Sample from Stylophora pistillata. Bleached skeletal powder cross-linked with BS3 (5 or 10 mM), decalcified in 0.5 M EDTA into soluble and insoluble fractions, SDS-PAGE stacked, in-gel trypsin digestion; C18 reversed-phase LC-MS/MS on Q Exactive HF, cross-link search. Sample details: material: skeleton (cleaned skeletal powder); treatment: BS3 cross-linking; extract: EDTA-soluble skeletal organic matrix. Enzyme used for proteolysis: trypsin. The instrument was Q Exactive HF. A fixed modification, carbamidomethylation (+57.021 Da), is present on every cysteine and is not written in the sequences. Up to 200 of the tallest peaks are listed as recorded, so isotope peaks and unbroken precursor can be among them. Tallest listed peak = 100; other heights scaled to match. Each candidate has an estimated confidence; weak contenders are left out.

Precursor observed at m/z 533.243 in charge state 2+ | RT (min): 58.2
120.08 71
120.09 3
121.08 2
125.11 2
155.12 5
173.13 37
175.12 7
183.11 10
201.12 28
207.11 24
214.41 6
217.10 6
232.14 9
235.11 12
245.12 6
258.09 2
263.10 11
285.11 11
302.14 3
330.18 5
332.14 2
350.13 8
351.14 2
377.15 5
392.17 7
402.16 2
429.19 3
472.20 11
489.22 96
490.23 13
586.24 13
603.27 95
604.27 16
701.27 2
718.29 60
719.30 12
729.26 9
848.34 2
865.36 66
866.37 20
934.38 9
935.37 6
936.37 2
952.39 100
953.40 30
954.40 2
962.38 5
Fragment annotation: 120.08 is imm. F; 121.08 is imm. F isotope; 173.13 is a2; 175.12 is y1; 183.11 is b2-H2O; 201.12 is b2; 207.11 is int SF-CO; 217.10 is int SF-H2O; 232.14 is y2; 235.11 is int SF; 245.12 is y4 2+; 258.09 is int PC; 263.10 is int FD; 302.14 is y5 2+; 330.18 is b3-H2O; 350.13 is int SFD; 351.14 is int SFD isotope; 377.15 is int FDN; 392.17 is y3; 472.20 is y4-NH3; 489.22 is y4; 490.23 is y4 isotope; 586.24 is y5-NH3; 603.27 is y5; 604.27 is y5 isotope; 701.27 is y6-NH3; 718.29 is y6; 719.30 is y6 isotope; 848.34 is y7-NH3; 865.36 is y7; 866.37 is y7 isotope; 934.38 is y8-H2O; 935.37 is y8-NH3; 936.37 is y8-NH3 isotope; 952.39 is y8; 953.40 is y8 isotope; 954.40 is y8 2nd isotope
Putative peptide: ISFDNPCGR
How sure: high, 99%
Also possible: none
Modified residues: only the fixed ones; Elemental formula: C44H68N14O15S; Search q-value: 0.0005; Measured neutral mass: 1064.471 Da